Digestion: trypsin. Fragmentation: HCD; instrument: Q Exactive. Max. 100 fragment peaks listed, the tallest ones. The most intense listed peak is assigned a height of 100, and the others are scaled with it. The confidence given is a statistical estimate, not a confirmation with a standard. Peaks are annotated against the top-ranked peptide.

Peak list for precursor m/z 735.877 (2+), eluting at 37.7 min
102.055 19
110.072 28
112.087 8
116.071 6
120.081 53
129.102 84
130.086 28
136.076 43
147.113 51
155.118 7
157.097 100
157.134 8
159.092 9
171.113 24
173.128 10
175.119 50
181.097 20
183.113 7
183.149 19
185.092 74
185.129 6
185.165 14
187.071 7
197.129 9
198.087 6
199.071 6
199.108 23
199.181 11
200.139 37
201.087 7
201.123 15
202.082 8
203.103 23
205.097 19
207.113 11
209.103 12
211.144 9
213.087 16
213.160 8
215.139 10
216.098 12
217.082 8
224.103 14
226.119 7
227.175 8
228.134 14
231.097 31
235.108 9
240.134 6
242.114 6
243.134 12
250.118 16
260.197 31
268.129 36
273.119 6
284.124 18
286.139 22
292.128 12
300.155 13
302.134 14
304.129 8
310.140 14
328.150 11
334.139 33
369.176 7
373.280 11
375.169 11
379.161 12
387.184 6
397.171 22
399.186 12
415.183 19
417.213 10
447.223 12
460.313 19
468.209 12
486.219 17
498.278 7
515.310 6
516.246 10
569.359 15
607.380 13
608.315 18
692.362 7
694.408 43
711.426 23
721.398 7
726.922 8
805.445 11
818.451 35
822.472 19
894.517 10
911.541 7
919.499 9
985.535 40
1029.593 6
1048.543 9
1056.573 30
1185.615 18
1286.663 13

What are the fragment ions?
102.055  imm E
120.081  imm F
129.102  y1-H2O
130.086  y1-NH3
136.076  imm Y
147.113  y1
157.097  a2
171.113  int PT-CO
173.128  int SL-CO
181.097  int PT-H2O
183.113  int SL-H2O
185.092  b2
198.087  int QS-H2O
199.108  int PT
199.181  int LL-CO
201.087  int EA
201.123  int SL
203.103  int TE-CO
207.113  int AY-CO
213.087  int TE-H2O
216.098  int QS
227.175  int LL
231.097  int TE
235.108  int AY
260.197  y2
268.129  b3-H2O
284.124  int TEA-H2O
286.139  b3
292.128  int YQ
302.134  int TEA
310.140  int PTE-H2O
328.150  int PTE
373.280  y3
379.161  int YQS
387.184  a4
397.171  b4-H2O
399.186  int PTEA
415.183  b4
460.313  y4
468.209  b5-H2O
486.219  b5
607.380  y5
692.362  y12²⁺
694.408  y6
805.445  y7-NH3
822.472  y7
985.535  y8
1056.573  y9
1185.615  y10
1286.663  y11

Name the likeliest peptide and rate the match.
SPTEAYQSFSLLK - high, 99%

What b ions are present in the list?
b2, b3, b4 and b5.

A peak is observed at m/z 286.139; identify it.
The peak at m/z 286.139 is the ion b3, which here means the first 3 residues (SPT), charge 1+.